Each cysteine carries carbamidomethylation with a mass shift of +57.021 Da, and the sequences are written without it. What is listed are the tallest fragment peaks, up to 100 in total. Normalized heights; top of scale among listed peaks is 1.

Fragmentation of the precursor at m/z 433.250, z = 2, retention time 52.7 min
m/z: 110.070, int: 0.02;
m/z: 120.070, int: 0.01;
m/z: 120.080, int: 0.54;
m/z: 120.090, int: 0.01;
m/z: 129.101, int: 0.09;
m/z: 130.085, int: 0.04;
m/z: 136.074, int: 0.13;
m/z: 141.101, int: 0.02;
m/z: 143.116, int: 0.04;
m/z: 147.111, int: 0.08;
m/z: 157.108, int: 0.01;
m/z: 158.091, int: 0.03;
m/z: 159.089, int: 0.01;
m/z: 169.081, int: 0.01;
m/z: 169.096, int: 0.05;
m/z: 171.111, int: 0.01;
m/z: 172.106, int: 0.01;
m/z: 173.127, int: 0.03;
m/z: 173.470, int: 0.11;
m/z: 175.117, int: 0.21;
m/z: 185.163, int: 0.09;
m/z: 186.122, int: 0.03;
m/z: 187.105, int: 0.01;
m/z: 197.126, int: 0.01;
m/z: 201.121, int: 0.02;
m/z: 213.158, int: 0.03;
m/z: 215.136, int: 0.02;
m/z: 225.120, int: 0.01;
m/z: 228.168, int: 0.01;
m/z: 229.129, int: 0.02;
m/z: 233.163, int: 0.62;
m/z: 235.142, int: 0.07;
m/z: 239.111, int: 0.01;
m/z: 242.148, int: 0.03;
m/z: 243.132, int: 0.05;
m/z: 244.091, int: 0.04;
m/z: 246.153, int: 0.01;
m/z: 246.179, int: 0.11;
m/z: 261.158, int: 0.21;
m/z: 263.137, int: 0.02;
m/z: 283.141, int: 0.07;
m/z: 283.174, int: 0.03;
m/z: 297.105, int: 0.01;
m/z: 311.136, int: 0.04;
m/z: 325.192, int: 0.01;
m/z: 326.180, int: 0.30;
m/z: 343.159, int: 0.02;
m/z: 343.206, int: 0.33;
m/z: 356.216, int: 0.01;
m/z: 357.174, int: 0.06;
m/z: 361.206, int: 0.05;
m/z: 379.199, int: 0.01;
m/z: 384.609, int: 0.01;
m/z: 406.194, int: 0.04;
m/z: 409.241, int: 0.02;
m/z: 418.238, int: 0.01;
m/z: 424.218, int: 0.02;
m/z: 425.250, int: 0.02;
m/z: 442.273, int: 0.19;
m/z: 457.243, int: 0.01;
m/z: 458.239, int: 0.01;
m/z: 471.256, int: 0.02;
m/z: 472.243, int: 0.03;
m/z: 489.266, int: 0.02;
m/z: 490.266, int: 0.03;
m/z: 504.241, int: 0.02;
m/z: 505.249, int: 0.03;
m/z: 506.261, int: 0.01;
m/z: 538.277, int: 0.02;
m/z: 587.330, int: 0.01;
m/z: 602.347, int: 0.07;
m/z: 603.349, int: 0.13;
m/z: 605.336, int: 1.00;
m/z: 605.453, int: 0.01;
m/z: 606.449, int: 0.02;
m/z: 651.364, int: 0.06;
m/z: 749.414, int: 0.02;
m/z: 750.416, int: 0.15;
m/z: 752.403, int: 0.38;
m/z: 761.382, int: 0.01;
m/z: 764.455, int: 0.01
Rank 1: IFYVPAR
Conf.: very high, 99%
Formula: C43H64N10O9; Bond coverage: 6 of 6; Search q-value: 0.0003; Observed mass: 864.485 Da; Order not fixed by the main ion series: none
Peak annotations: Imm-F (120.080); Imm-Y (136.074); int(PA-CO) (141.101); y1-H2O (157.108); y1-NH3 (158.091); int(PA) (169.096); y1 (175.117); int(VP) (197.126); y2-NH3 (229.129); a2 (233.163); int(YV-CO) (235.142); y2 (246.153); b2 (261.158); int(YV) (263.137); int(FY-CO) (283.141); int(FY) (311.136); y3-NH3 (326.180); y3 (343.206); b3 (424.218); y4-NH3 (425.250); y4 (442.273); y5 (605.336); y6 (752.403)

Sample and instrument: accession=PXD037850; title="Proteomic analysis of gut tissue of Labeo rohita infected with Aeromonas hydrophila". The analysed material came from Labeo rohita. Conditions of this sample: material: intestine tissue; treatment: vehicle (PBS injection); time: 48 hours post infection. Proteolysis was carried out with trypsin. The instrument in this experiment was Orbitrap Fusion; ions were fragmented by HCD.